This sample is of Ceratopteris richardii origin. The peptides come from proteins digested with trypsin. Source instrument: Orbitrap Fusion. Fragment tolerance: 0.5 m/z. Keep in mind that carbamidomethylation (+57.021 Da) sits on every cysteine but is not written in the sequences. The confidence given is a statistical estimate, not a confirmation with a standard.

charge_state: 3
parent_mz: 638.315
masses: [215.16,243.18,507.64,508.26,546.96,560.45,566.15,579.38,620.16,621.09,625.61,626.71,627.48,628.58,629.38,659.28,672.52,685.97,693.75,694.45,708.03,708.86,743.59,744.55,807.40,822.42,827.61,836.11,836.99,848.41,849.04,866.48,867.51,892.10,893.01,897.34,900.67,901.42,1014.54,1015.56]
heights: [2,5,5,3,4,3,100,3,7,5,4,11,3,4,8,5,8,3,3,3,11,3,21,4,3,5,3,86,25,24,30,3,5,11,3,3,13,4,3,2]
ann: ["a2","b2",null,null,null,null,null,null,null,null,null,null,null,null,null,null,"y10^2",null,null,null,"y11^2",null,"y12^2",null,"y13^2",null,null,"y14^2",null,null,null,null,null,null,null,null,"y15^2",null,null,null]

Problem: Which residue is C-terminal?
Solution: R, that is, arginine.

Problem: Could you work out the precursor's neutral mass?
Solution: Take the m/z, subtract 1.00728, multiply what remains by 3, and you get 1911.923 Da.

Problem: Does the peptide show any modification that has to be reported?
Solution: No modification to report.

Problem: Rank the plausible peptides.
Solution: LEGQAAWDVLHNFEQR, 0.99

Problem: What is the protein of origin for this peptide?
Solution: Phospholipase D (KP509_08G072300, A0A8T2UDP2), residues 415 to 430 (not unique: other genes encoding it, 1).

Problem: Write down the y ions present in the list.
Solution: y10, y11, y12, y13, y14 and y15.